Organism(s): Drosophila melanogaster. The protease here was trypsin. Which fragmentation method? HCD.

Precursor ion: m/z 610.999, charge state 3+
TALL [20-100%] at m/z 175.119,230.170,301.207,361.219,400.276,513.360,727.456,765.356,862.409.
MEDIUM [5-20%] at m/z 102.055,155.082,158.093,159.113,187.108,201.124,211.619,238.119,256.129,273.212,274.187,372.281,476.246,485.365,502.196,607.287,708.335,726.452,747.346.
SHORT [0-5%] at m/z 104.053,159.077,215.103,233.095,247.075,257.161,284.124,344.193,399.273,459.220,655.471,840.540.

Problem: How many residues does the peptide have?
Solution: It contains 15 residues.

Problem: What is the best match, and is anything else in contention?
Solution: (+229.16)-AVLVDLEPGTMDSVR - 0.99

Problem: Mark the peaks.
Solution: b5 at 727.456, b3 at 513.360, b2 at 400.276, b1 at 301.207, y3 at 361.219, y1 at 175.119, y8 at 862.409, y7 at 765.356, tag ion at 230.170, int. PG at 155.082, a1 at 273.212, a2 at 372.281, int. PGT at 256.129, y4 at 476.246, imm(E) at 102.055, int. SV-CO at 159.113, y5 at 607.287, y1-NH3 at 158.093, int. PGT-H2O at 238.119, y6 at 708.335, a3 at 485.365, y7-H2O at 747.346, int. PGTMD at 502.196, int. SV at 187.108, y2 at 274.187, y4-NH3 at 459.220, int. VD at 215.103, b6 at 840.540, int. MD at 247.075, y3-NH3 at 344.193, int. GT at 159.077, int. EPG at 284.124, y2-NH3 at 257.161, imm(M) at 104.053, int. TM at 233.095